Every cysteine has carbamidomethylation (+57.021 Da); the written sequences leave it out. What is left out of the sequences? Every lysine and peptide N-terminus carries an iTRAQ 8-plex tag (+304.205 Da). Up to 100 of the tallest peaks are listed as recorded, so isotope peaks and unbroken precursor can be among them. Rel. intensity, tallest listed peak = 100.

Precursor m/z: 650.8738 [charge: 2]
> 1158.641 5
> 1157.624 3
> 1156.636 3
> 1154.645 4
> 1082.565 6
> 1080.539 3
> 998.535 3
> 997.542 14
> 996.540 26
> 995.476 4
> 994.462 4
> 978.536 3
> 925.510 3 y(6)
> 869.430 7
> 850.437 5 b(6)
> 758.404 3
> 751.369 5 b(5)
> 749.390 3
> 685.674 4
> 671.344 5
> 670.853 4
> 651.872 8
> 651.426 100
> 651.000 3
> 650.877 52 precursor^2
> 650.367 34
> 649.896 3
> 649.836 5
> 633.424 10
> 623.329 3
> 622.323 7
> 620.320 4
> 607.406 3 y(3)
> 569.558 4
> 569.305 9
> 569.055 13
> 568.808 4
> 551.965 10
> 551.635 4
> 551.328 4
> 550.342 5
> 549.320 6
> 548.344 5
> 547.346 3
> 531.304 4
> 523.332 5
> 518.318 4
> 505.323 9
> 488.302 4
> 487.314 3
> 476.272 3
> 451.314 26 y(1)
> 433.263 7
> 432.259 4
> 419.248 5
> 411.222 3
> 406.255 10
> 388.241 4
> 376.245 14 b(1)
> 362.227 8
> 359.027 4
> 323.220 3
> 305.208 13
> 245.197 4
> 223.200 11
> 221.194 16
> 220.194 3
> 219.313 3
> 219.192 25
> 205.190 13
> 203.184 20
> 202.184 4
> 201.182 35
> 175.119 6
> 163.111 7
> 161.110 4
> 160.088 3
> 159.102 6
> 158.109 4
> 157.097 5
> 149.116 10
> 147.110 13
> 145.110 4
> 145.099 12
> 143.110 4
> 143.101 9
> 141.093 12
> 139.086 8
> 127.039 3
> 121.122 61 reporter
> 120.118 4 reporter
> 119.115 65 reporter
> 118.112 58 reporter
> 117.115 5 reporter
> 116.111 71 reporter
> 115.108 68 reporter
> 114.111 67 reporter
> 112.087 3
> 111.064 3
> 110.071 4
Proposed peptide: ACSAGVK [90%]
Mods: only the fixed ones
Chemical formula: C41[13C]14H97N15[15N]2O16S
Calculated monoisotopic mass: 1299.7430 Da
Bond coverage: 4 of 6
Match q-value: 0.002

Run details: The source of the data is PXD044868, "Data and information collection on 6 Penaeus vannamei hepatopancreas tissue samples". The sample is from Penaeus vannamei. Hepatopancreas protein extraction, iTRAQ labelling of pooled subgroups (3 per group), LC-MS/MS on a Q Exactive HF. The sample: material: hepatopancreas; treatment: white spot syndrome virus infection; time: 12 h post infection. The enzyme used for digestion was trypsin. MS used: Q Exactive HF.